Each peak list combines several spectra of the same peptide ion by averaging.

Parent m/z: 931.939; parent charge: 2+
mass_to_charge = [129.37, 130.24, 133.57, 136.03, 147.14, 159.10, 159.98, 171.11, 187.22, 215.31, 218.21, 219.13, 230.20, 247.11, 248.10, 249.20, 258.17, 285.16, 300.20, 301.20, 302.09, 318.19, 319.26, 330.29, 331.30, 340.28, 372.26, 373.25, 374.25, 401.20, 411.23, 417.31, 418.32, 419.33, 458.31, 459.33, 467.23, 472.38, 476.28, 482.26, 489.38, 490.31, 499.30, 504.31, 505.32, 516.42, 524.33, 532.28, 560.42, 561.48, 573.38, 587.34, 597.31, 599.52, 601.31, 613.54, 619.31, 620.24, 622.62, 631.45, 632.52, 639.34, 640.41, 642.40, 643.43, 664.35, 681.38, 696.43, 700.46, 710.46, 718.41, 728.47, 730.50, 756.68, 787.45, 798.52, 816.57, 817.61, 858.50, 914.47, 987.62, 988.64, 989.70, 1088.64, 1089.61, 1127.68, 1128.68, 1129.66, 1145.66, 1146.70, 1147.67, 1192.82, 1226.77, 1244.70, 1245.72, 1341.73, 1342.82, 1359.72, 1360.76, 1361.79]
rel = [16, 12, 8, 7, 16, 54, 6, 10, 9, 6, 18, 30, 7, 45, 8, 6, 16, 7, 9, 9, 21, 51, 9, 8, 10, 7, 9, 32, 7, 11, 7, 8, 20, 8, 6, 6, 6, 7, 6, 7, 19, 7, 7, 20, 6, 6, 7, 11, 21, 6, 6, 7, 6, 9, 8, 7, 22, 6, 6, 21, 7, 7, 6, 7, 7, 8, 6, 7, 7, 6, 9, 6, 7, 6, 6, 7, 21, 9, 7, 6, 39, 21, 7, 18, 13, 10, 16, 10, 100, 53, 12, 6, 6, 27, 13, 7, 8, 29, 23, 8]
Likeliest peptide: DMAWDVGTGNGQAAASLAK (confident)
PTMs: none; Formula: C78H123N23O28S; Monoisotopic mass: 1861.8629 Da; Bonds covered: 15 of 18
Explained peaks: y1 at 147.14; W immonium at 159.10; y2 at 218.21; a2 at 219.13; b2 at 247.11; b3-18 at 300.20; b3 at 318.19; y3 at 331.30; y4 at 418.32; y5-17 at 472.38; a4 at 476.28; y5 at 489.38; y5 iso1 at 490.31; b4 at 504.31; b4 iso1 at 505.32; y6 at 560.42; y6 iso1 at 561.48; y13(2+) at 573.38; b5-18 at 601.31; b5 at 619.31; b5 iso1 at 620.24; y7 at 631.45; y7 iso1 at 632.52; b6-18 at 700.46; b6 at 718.41; y9-18 at 798.52; y9 at 816.57; y9 iso1 at 817.61; b8-18 at 858.50; y11 at 987.62; y11 iso1 at 988.64; y12 at 1088.64; y12 iso1 at 1089.61; y13-18 at 1127.68; y13-17 at 1128.68; y13-17 iso1 at 1129.66; y13 at 1145.66; y13 iso1 at 1146.70; y14-18 at 1226.77; y14 at 1244.70; y14 iso1 at 1245.72; y15-18 at 1341.73; y15-17 at 1342.82; y15 at 1359.72; y15 iso1 at 1360.76

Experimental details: The sample was sourced from Zea mays. These are HCD spectra. The fragment scans are low resolution (about ±0.5 m/z).